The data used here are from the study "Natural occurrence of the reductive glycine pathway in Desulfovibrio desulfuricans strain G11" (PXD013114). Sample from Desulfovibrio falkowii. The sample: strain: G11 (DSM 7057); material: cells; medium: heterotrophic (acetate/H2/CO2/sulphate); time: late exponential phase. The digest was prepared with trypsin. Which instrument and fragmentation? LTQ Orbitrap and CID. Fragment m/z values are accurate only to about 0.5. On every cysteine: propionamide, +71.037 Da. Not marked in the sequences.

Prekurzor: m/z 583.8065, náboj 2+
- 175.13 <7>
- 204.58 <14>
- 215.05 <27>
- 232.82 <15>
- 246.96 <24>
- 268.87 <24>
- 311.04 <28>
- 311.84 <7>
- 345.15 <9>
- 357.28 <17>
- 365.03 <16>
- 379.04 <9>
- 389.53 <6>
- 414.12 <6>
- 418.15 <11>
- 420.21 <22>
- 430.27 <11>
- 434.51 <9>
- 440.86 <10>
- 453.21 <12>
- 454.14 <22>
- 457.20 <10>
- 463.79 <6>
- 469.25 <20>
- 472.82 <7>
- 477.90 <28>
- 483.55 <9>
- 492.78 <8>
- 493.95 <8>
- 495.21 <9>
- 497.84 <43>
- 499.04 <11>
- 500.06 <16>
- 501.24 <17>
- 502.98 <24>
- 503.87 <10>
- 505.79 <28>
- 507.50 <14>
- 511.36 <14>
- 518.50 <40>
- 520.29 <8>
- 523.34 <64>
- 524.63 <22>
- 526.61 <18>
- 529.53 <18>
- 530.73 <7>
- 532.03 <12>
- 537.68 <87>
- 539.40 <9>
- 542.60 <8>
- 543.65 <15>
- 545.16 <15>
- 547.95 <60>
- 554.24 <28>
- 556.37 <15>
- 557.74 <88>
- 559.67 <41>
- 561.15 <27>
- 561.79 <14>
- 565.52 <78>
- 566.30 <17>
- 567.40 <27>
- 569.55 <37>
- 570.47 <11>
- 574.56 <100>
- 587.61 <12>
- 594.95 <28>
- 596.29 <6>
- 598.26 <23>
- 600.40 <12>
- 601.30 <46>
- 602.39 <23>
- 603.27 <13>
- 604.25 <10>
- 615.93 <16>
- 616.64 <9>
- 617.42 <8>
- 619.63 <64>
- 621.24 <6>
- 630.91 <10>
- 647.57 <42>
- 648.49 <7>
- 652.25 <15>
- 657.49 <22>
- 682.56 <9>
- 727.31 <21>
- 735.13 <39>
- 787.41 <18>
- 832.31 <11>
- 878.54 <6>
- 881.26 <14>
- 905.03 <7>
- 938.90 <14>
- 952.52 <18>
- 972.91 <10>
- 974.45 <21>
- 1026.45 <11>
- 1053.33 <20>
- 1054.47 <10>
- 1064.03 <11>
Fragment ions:
- y1, 175.13
- b2, 215.05
- y4-NH3, 501.24
- y4 or y9-H2O^2+, 518.50
- precursor-H2O^2+, 574.56
- a6, 621.24
- y7, 881.26
- y8, 952.52
- b9-H2O, 974.45
- y9, 1053.33
- y9 13C, 1054.47
Sequence: LTAYEAELTR [85%]; else none of these [15%]
Modified residues: none | Error: +0.5 ppm | Intensity explained: 13% | Bonds covered: 4 of 9 | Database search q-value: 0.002 | Observed mass: 1165.598 Da | Residues the ladder does not order: Y4-T9